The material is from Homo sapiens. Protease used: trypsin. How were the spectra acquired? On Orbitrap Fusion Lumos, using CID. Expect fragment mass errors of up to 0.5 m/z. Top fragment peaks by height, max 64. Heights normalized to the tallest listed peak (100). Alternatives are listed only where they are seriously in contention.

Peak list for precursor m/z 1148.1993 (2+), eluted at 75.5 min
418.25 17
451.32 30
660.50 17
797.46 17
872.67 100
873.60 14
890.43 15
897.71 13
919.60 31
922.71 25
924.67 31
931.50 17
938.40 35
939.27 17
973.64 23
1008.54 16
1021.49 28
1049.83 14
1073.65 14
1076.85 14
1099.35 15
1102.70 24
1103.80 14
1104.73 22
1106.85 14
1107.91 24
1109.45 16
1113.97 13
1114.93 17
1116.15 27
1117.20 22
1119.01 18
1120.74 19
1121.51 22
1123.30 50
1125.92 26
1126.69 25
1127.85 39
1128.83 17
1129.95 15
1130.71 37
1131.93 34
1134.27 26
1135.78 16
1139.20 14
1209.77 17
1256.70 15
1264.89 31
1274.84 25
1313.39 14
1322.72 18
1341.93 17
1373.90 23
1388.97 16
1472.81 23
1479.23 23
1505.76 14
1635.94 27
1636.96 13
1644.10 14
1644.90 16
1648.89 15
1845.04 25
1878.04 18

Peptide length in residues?
15 residues long.

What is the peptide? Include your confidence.
[+304.2071]-LEIYVVTAEGLRPVK[+304.2071] [0.99]

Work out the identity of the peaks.
418.25 b1; 451.32 y1; 660.50 b3; 973.64 y6; 1021.49 b6; 1102.70 y7; 1103.80 y7+i; 1104.73 b7-H2O; 1139.20 prec-H2O^2; 1274.84 y9; 1322.72 b9; 1373.90 y10; 1472.81 y11; 1635.94 y12; 1636.96 y12+i; 1648.89 b12; 1845.04 b14; 1878.04 y14